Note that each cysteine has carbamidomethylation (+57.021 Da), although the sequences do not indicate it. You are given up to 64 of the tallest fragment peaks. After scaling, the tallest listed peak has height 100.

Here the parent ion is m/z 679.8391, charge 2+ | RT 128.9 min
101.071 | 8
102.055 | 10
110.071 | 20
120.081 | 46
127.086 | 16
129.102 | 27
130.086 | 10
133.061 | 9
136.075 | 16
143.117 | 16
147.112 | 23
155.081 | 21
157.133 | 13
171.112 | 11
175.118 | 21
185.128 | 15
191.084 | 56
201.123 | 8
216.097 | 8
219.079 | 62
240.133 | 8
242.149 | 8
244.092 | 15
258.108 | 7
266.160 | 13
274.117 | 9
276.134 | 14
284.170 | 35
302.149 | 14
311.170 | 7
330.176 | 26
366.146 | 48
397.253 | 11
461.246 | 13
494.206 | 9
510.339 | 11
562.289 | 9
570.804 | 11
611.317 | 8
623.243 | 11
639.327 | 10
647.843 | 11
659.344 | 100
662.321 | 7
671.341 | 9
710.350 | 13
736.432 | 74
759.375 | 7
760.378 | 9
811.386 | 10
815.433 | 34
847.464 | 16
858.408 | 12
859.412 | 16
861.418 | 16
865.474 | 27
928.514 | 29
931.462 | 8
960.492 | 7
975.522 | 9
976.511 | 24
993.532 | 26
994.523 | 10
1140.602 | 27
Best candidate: M[+15.9949]AFQEPELLHK
Confidence: 0.99
Lower-ranked matches: none
Elemental formula: C61H95N15O18S; Precursor mass error: -4.7 ppm; Share of listed intensity explained: 57%; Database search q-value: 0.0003; Measured neutral mass: 1357.664 Da
Identified fragments: 736.432 (y6); 219.079 (b2); 191.084 (a2); 366.146 (b3); 120.081 (imm(F)); 284.170 (y2); 865.474 (y7); 1140.602 (y9); 129.102 (y1-H2O); 993.532 (y8); 976.511 (y8-NH3); 147.112 (y1); 155.081 (b2-CH4SO); 110.071 (imm(H)); 847.464 (y7-H2O); 276.134 (internal FQ); 302.149 (b3-CH4SO); 266.160 (y2-H2O); 623.243 (b5); 647.843 (parent-CH4SO^2); 397.253 (y3); 510.339 (y4); 570.804 (y9^2); 130.086 (y1-NH3); 102.055 (imm(E)); 975.522 (y8-H2O); 562.289 (y9-NH3^2); 494.206 (b4); 101.071 (imm(Q)); 258.108 (internal QE)

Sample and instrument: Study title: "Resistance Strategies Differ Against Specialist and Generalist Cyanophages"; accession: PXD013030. Recorded for this sample: organism: Synechococcus; treatment: cyanophage infection. The peptides come from proteins digested with trypsin. Spectra were recorded on Q Exactive using HCD fragmentation.